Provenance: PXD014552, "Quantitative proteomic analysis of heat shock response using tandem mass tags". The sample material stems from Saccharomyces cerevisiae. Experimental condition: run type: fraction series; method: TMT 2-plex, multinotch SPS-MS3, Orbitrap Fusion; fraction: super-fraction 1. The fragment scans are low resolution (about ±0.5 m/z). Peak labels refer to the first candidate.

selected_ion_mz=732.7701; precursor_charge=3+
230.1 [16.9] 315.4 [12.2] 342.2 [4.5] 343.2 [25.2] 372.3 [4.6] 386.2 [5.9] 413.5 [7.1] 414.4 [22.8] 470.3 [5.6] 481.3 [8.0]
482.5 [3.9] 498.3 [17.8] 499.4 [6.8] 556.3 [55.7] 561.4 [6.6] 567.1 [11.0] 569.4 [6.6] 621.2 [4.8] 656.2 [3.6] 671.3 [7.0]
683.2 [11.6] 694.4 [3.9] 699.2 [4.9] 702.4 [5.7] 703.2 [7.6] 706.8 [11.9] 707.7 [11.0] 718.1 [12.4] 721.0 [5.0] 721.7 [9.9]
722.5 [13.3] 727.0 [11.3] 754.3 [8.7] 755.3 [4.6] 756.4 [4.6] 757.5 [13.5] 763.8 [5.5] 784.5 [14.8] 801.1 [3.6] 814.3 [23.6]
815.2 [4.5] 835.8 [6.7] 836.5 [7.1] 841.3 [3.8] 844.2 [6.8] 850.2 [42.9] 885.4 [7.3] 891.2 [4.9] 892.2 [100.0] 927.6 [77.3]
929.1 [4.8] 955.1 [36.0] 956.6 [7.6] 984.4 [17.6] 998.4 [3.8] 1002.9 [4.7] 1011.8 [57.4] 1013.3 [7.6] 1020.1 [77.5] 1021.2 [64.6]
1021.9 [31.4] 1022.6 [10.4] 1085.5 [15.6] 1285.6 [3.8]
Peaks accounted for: 498.3 = y(4), 569.4 = y(5), 683.2 = y(6), 342.2 = y(6) 2+, 754.3 = y(7), 556.3 = y(8) 2+, 621.2 = y(9) 2+, 706.8 = y(11) 2+, 892.2 = y(14) 2+, 927.6 = y(15) 2+, 343.2 = b(1), 671.3 = b(4), 784.5 = b(5), 885.4 = b(6), 956.6 = b(7), 1085.5 = b(8), 721.7 = b(9) 2+, 757.5 = b(10) 2+, 814.3 = b(11) 2+, 850.2 = b(12) 2+, 955.1 = b(14) 2+, 1011.8 = b(15) 2+, 481.3 = y(4)-NH3, 315.4 = a(1), 386.2 = a(2), 414.4 = b(2) or y(9) 3+, 727.0 = precursor-H2O 3+, 499.4 = y(4) iso1, 755.3 = y(7) iso1
Peptide call: [+229.1629]-IAPC[+57.0215]ITAEK[+229.1629]ANAPLIR
Posterior probability: 99%
Not ruled out: none close
Molecular formula: C92[13C]8H172N24[15N]2O26S
Calculated monoisotopic mass: 2195.2866 Da
Matched intensity: 61%
Cleavages seen: 13 of 15
From protein: Ribosomal RNA-processing protein 12 (RRP12, Q12754)
Position in protein: 114-129
Measured neutral mass: 2195.288 Da
Stretches of unproven order: P3-C4, P13-L14